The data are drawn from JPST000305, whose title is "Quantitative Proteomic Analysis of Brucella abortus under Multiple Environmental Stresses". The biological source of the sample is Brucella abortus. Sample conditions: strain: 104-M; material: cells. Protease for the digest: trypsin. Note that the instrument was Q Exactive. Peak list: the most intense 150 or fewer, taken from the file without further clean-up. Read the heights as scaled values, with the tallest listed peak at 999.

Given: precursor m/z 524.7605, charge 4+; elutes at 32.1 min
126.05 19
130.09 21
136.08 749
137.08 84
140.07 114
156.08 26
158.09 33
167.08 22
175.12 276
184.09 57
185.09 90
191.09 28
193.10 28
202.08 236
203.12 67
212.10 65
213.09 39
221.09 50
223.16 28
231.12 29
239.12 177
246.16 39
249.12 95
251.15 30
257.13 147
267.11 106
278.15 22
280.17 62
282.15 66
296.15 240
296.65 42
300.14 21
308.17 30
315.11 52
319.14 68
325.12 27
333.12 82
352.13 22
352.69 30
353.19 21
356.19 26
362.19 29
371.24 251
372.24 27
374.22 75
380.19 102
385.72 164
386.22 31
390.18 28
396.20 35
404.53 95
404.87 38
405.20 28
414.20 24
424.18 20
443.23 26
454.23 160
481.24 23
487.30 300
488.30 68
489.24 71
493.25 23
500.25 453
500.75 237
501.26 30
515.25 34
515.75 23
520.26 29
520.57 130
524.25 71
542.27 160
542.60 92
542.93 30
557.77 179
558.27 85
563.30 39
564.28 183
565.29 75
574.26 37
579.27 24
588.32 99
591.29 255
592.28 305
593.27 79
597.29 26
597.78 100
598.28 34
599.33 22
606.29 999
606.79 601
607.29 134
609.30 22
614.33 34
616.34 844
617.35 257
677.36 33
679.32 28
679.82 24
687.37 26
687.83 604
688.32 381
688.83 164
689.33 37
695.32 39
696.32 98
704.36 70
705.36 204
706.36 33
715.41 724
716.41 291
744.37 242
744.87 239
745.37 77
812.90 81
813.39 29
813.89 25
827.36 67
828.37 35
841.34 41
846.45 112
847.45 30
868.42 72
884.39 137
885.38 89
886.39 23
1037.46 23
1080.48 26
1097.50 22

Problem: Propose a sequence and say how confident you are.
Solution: QTLEHIYPDNDRNEPVR
ID confidence: 99%
Could also be: -

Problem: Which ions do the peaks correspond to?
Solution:
b10 2+ 606.29
immonium Y 136.08
y11 2+ 687.83
b10 2+ M+1 606.79
y8 2+ 500.25
y11 2+ M+1 688.32
b5-NH3 592.28
y1 175.12
b5-H2O 591.29
y3 371.24
y12 2+ 744.37
b5-H2O 2+ 296.15
y12 2+ M+1 744.87
y8 2+ M+1 500.75
b6-NH3 705.36
y9 2+ 557.77
int EH-CO 239.12
y11 2+ M+2 688.83
y6 2+ 385.72
b4-H2O 454.23
y13 3+ 542.27
b10 2+ M+2 607.29
int EH 267.11
int LEH 380.19
b10-NH3 2+ 597.78
y10 3+ 404.53
y13 3+ M+1 542.60
y9 2+ M+1 558.27
immonium Y M+1 137.08
y13 2+ 812.90
y12 2+ M+2 745.37
b7-NH3 868.42
b2-H2O 212.10
b5-H2O 2+ M+1 296.65
b2-NH3 213.09
y10 3+ M+1 404.87
y11 2+ M+3 689.33
b10-NH3 2+ M+1 598.28
y5 614.33
b6-NH3 M+1 706.36
y1-NH3 158.09
y6 2+ M+1 386.22
int HI 251.15
b6-H2O 2+ 352.69
y13 3+ M+2 542.93
y8 2+ M+2 501.26
int LEH-H2O 362.19
p-H2O 4+ 520.26
y10 3+ M+2 405.20
y11-NH3 2+ 679.32
int HI-CO 223.16
y3 M+1 372.24
b7 2+ 443.23
y5-NH3 597.29
y11-NH3 2+ M+1 679.82
int TLEH 481.24
b5 609.30
y9-NH3 1097.50

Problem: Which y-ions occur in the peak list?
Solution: y1, y3, y5, y6, y8, y9, y10, y11, y12 and y13.

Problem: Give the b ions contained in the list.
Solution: b5, b7 and b10.

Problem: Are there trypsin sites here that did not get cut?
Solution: 1 missed: after R12.